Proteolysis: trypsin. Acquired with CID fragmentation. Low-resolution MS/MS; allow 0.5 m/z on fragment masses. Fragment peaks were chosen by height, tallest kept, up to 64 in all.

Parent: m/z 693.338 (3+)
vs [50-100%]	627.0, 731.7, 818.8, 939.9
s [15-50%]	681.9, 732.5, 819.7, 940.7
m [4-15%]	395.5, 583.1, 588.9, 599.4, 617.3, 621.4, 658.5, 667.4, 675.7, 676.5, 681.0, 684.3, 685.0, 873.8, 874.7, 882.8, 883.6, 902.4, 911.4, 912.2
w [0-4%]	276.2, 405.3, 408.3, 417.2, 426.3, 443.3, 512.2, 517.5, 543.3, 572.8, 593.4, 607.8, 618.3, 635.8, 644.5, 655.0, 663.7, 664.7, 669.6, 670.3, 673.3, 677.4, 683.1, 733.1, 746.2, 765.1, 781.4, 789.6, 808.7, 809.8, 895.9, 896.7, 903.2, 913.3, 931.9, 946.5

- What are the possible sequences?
  AEGGQC[Propionamide]PSLLFDLRDETR [90%]

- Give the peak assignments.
  276.2 y2
405.3 y3
731.7 y12++
818.8 y13++
882.8 y14++
588.9 y14+++
911.4 y15++
939.9 y16++
627.0 y16+++
443.3 b5
617.3 b6